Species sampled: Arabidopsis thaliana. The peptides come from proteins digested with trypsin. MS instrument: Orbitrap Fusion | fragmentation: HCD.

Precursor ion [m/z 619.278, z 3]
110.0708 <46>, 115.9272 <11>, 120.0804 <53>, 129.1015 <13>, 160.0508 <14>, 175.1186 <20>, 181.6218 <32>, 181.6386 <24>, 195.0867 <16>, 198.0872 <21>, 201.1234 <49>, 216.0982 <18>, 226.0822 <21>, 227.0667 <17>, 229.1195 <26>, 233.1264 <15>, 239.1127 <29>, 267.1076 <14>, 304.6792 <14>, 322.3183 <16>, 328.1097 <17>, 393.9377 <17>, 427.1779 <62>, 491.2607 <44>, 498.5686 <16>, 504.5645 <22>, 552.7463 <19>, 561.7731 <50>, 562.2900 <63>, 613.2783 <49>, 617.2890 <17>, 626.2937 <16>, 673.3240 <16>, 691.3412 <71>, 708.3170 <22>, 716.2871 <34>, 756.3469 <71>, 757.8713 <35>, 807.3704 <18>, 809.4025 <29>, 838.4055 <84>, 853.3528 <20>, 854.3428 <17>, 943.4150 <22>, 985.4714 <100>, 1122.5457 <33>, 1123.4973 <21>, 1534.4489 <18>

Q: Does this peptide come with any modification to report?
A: No, nothing to report.

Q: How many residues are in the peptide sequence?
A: 15 residues.

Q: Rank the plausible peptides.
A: QDTPYEHFFEATNTR (prob. 99%)

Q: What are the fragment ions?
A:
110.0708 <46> imm H, 115.9272 <11> none, 120.0804 <53> imm F, 129.1015 <13> none, 160.0508 <14> none, 175.1186 <20> y1, 181.6218 <32> none, 181.6386 <24> none, 195.0867 <16> none, 198.0872 <21> none, 201.1234 <49> none, 216.0982 <18> a2, 226.0822 <21> b2-H2O, 227.0667 <17> b2-NH3, 229.1195 <26> none, 233.1264 <15> none, 239.1127 <29> int. EH-CO, 267.1076 <14> int. EH, 304.6792 <14> none, 322.3183 <16> none, 328.1097 <17> b3-NH3, 393.9377 <17> none, 427.1779 <62> b7-H2O++, 491.2607 <44> y4, 498.5686 <16> none, 504.5645 <22> none, 552.7463 <19> none, 561.7731 <50> y9++, 562.2900 <63> y5, 613.2783 <49> p-H2O+++, 617.2890 <17> y10-H2O++, 626.2937 <16> y10++, 673.3240 <16> y6-H2O, 691.3412 <71> y6, 708.3170 <22> none, 716.2871 <34> b6-H2O, 756.3469 <71> y12++, 757.8713 <35> none, 807.3704 <18> none, 809.4025 <29> none, 838.4055 <84> y7, 853.3528 <20> b7-H2O, 854.3428 <17> b7-NH3, 943.4150 <22> none, 985.4714 <100> y8, 1122.5457 <33> y9, 1123.4973 <21> none, 1534.4489 <18> none

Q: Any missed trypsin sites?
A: None were missed.

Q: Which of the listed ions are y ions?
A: y1, y4, y5, y6, y7, y8, y9, y10 and y12.

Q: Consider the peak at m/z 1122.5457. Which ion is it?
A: For m/z 1122.5457, the assignment is y9: the last 9 residues (HFFEATNTR), charge 1+.

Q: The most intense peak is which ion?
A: Identity of m/z 985.4714: y8 - the last 8 residues (FFEATNTR), charge 1+.